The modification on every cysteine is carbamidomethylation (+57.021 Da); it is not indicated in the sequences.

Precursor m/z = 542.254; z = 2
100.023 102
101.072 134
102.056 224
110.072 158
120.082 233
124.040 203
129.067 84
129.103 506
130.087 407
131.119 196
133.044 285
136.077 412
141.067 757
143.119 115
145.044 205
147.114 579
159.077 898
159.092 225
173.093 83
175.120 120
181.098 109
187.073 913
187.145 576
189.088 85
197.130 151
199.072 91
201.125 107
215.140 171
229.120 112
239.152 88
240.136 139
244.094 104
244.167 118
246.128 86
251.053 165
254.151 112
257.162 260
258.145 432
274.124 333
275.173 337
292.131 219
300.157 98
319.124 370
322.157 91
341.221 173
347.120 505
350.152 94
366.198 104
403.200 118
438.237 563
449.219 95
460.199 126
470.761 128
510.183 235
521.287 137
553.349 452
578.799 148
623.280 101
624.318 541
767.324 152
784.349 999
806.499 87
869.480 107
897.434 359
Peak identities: 147.114: y1 +K, 275.173: y2 +Q, 438.237: y3 +Y, 624.318: y4 +W, 784.349: y5 +C, 897.434: y6 +I, 449.219: y6(2+), 187.073: b2 +GQ[+0.9840], 300.157: b3 +I, 129.103: y1-H2O, 130.087: y1-NH3, 257.162: y2-H2O, 258.145: y2-NH3, 767.324: y5-NH3, 159.077: a2, 246.128: internal IC-CO, 274.124: internal IC, 292.131: internal YQ, 319.124: internal CW-CO, 322.157: internal WY-CO, 347.120: internal CW, 350.152: internal WY, 510.183: internal CWY, 101.072: imm(Q), 133.044: imm(C(cam)), 136.077: imm(Y), 159.092: imm(W)
Possible peptides:
#1 GQ[+0.9840]ICWYQK: 0.99
Modifications: deamidation on Q2; Molecular formula: C49H70N12O14S; Calculated monoisotopic mass: 1082.4855 Da; Intensity explained: 62%; Backbone bonds with an ion: 6 of 7; Protein: Farnesyl pyrophosphate synthase (FDPS, P14324)

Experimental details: Species: Homo sapiens. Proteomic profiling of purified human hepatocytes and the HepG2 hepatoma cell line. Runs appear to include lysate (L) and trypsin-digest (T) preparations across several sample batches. enzyme=trypsin. The method of fragmentation was HCD.